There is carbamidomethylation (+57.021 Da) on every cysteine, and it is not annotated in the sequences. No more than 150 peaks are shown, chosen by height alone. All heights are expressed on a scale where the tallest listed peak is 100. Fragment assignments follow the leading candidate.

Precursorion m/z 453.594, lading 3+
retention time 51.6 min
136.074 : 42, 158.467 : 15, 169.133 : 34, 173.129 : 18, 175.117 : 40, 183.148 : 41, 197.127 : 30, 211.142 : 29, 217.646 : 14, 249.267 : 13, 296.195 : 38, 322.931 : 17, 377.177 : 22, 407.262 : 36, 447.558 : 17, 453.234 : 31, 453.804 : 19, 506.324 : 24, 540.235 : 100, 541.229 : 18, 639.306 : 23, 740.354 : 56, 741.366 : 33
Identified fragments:
m/z 175.117: y1
m/z 377.177: y3
m/z 540.235: y4
m/z 639.306: y5
m/z 740.354: y6
m/z 211.142: b2
m/z 407.262: b4
m/z 506.324: b5
m/z 183.148: a2
m/z 169.133: internal PV-CO
m/z 197.127: internal PV
m/z 296.195: internal PVV
m/z 136.074: immonium Y
Ranking:
  PIPVVITVYSDR	near certain
Mods: none
Matched intensity: 72%
Bond coverage: 8 of 11
Neutral mass: 1357.760 Da
Order not shown by the fragments: P1-I2, P3-V4, S10-D11

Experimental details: Cleaved with trypsin. Instrument and fragmentation method: Orbitrap Exploris 480, HCD.